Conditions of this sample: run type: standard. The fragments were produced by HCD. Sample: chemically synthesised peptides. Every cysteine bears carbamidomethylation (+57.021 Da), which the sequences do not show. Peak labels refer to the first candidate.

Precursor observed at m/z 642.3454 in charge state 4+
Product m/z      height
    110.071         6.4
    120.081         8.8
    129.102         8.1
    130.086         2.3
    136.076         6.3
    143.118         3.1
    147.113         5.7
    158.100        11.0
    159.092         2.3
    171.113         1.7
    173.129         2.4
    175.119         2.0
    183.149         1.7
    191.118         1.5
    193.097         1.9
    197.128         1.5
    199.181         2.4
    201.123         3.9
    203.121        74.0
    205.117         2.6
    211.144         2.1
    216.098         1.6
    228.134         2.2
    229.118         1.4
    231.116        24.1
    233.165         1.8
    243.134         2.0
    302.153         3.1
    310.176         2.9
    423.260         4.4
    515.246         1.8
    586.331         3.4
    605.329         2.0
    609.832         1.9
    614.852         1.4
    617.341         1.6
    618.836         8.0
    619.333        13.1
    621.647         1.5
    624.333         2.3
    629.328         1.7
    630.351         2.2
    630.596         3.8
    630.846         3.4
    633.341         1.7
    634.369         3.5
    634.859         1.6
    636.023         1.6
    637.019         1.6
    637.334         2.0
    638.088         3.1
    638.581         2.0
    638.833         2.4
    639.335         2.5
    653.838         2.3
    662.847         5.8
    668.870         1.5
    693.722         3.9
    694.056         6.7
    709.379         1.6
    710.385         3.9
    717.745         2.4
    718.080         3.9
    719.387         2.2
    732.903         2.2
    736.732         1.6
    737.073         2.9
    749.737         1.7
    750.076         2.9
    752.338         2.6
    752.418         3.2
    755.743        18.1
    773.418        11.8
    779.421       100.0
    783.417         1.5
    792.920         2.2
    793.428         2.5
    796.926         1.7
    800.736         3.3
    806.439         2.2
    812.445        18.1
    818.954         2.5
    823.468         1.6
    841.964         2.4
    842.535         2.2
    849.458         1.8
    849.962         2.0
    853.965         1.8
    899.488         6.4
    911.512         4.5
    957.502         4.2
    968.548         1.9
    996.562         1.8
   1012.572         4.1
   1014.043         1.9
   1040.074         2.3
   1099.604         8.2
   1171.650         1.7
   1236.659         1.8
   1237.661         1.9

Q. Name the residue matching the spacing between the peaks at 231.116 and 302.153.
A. They sit 71.037 apart, and that matches alanine (A) (residue mass 71.037).

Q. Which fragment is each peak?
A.
m/z 147.113: y1+ +K
m/z 310.176: y2+ +Y
m/z 423.260: y3+ +L
m/z 639.335: y5+ +TD
m/z 752.418: y6+ +L
m/z 899.488: y7+ +F
m/z 1012.572: y8+ +L
m/z 1099.604: y9+ +S
m/z 1236.659: y10+ +H
m/z 618.836: y10++
m/z 818.954: y14++
m/z 911.512: y16++ +GK
m/z 996.562: y18++ +GL
m/z 1040.074: y19++ +S
m/z 693.722: y19+++
m/z 736.732: y20+++ +E
m/z 755.743: y21+++ +G
m/z 779.421: y22+++ +A
m/z 812.445: y23+++ +V
m/z 231.116: b2+ +MV
m/z 302.153: b3+ +A
m/z 129.102: y1-H2O+
m/z 130.086: y1-NH3+
m/z 609.832: y10-H2O++
m/z 203.121: a2+
m/z 638.088: p-NH3++++
m/z 143.118: internal VA-CO
m/z 171.113: internal VA
m/z 173.129: internal SL-CO
m/z 201.123: internal SL
m/z 228.134: internal VAG
m/z 229.118: internal DL
m/z 110.071: imm(H)
m/z 120.081: imm(F)
m/z 136.076: imm(Y)
m/z 694.056: y19+++ 13C
m/z 737.073: y20+++ 13C
m/z 1237.661: y10+ 13C

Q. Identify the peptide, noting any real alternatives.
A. MVAGESGLGKSTLVHSLFLTDLYK (confidence 0.99)